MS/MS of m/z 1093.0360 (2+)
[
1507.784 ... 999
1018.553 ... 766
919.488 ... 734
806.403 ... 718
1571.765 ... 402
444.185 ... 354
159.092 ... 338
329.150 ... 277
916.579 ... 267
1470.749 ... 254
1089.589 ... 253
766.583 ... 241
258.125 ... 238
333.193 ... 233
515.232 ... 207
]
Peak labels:
y2 +WK: 333.19
y7: 806.40
y8 +L: 919.49
y9 +V: 1018.55
y10 +A: 1089.59
y13 +SM[Oxidation]F: 1470.75
y14 +T: 1571.77
b2 +WA: 258.13
b4 +AD: 444.19
b5 +A: 515.23
y14-CH4SO: 1507.78
W immonium: 159.09
Ranked matches:
1. WAADAVTSM[Oxidation]FAVLGSSELWK - 99%
Mods: oxidation on M9; Precursor mass error: +0.6 ppm; Matched intensity: 88%; Cleavages seen: 10 of 19; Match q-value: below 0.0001; Precursor neutral mass: 2184.057 Da; Residues whose order the peaks leave open: W1-A2, A3-D4, S8-F10, G14-L18, W19-K20

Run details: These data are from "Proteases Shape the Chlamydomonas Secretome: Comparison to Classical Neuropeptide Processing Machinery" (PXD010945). The origin of the sample is Chlamydomonas reinhardtii. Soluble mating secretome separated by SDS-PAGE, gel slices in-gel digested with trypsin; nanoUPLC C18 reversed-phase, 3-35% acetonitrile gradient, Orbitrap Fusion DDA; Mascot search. Conditions of this sample: material: soluble secretome of mating gametes; extract: SDS-PAGE gel slice, tryptic digest. Cleaved with trypsin. Instrument used: Orbitrap Fusion.